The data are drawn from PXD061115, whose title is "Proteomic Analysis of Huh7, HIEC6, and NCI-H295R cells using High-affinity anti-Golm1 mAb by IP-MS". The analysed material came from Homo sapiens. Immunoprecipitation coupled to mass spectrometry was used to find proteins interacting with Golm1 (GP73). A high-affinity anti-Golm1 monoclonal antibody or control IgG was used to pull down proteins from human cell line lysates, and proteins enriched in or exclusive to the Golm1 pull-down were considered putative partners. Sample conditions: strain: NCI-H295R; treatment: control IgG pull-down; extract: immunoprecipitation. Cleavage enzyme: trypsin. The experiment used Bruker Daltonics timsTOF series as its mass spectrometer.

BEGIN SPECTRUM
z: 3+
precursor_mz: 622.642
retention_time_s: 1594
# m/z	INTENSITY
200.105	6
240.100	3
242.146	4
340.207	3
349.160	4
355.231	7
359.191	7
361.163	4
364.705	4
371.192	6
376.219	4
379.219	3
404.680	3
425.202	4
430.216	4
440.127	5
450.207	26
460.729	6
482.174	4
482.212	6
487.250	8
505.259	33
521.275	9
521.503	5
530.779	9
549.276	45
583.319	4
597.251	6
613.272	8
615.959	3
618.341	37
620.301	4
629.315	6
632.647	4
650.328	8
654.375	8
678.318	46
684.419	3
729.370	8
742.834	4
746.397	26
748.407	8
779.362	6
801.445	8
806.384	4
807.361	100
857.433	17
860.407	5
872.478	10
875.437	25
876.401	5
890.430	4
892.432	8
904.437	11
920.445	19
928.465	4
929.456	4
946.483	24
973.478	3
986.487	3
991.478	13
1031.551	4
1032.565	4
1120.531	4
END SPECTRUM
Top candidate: (+26)-HSQAVEELAEQLEQTK [moderate, 80%]; alternatively anything else [very low, 20%]
Precursor neutral mass: 1864.904 Da
Peak annotations: y3 +QTK at 376.219, y4 +E at 505.259, y5 +L at 618.341, y6 +Q at 746.397, y7 +E at 875.437, y8 +A at 946.483, b4 at 450.207, b5 +V at 549.276, b6 +E at 678.318, b7 +E at 807.361, b8 +L at 920.445, b8^2+ at 460.729, b9 +A at 991.478, b10 +E at 1120.531, b15^2+ at 860.407, y3-NH3 at 359.191, y4-H2O at 487.250, y6-NH3 at 729.370, y6-H2O^2+ at 364.705, y7-H2O at 857.433, y8-H2O at 928.465, y8-NH3 at 929.456, y9-H2O^2+ at 521.275, y11-H2O^2+ at 650.328, b3-H2O at 361.163, b9-H2O at 973.478, a7 at 779.362, internal EQL at 371.192